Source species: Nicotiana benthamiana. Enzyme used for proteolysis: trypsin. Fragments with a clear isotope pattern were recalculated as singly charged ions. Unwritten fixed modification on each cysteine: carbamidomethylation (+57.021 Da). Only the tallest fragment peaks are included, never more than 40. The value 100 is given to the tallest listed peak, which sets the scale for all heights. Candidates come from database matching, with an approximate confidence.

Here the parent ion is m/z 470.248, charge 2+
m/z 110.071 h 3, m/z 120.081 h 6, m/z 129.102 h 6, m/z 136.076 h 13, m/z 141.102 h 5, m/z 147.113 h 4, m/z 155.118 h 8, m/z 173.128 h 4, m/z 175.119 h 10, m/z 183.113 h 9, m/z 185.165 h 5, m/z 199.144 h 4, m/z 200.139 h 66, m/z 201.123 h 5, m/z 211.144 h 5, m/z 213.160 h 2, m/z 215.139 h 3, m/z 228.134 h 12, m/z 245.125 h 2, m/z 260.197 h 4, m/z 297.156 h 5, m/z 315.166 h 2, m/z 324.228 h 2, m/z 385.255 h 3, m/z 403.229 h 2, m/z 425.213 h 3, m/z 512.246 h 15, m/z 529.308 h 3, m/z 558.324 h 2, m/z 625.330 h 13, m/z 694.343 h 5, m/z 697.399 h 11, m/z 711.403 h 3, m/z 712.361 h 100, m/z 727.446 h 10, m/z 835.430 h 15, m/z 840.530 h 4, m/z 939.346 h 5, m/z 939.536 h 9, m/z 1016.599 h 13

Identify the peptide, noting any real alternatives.
NISISYSR, very high, 99%

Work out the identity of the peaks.
y_1+ 175.12, y_3+ 425.21, y_4+ 512.25, y_5+ 625.33, y_6+ 712.36, b_2+ 228.13, b_3+ 315.17, y_2-NH3+ 245.13, b_3-H2O+ 297.16, a_2+ 200.14, internal IS-CO 173.13, internal IS-H2O 183.11, internal IS 201.12, immonium Y 136.08

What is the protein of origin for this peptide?
Probable 26S proteasome non-ATPase regulatory subunit 3 (21D7, P93768, Nicotiana tabacum), residues 362 to 369; number of other genes with the same peptide: 5.

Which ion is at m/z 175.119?
The ion y_1+ accounts for m/z 175.119: the last residue (R), charge 1+.

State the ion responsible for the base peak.
m/z 712.361 represents y_6+, namely the last 6 residues (SISYSR), charge 1+.